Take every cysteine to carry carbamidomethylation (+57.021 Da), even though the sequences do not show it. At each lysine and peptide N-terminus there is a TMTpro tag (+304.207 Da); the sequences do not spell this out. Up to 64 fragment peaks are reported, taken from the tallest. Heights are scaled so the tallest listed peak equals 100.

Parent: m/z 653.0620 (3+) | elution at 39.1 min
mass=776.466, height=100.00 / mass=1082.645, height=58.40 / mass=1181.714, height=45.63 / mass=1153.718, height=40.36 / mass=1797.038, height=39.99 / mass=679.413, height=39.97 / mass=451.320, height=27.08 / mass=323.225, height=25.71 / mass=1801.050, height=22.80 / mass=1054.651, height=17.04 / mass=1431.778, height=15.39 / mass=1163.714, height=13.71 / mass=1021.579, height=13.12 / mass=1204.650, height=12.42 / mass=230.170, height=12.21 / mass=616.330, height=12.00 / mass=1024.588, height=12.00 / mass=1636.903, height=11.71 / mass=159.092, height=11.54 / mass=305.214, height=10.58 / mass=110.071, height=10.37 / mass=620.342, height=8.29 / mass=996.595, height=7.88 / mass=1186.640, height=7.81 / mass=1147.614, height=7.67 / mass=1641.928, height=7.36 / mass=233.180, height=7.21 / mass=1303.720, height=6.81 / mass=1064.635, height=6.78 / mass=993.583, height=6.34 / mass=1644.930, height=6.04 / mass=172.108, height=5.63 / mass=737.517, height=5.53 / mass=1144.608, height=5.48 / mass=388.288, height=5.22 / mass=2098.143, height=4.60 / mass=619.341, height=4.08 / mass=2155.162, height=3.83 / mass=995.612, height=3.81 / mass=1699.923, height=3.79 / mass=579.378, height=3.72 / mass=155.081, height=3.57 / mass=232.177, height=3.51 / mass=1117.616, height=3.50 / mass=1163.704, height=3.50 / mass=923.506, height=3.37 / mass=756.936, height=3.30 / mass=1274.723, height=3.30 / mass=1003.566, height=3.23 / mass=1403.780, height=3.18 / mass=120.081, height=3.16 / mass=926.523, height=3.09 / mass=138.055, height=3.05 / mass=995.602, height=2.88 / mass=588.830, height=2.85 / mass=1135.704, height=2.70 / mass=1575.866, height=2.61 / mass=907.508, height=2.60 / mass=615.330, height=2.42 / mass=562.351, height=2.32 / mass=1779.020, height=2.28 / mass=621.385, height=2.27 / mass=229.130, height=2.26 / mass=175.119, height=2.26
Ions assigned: [(451.32, "y1"), (679.41, "y3"), (776.47, "y4"), (737.52, "b1"), (995.61, "b5"), (1082.65, "b6"), (1181.71, "b7"), (1064.64, "b6-H2O"), (1163.70, "b7-H2O"), (1054.65, "a6"), (1153.72, "a7"), (305.21, "intact tag")]
Best match: KSGGGSVPPMK (confidence 0.99)
Monoisotopic mass: 1956.1648 Da; Error: -0.3 ppm; Share of listed intensity explained: 49%; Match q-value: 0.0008; Taxon: Rattus norvegicus; Residues whose order the peaks leave open: S2-G5, P9-M10

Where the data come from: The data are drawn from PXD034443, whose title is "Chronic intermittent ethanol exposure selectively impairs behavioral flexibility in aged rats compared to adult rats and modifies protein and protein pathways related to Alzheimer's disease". The origin of the sample is Rattus norvegicus. Conditions of this sample: material: hippocampus; time: aged (70 weeks old at start); tmt mix: ethanol gavage and water gavage rats; fraction: 5. Digestion was done with trypsin. Instrument for these spectra: Q Exactive HF.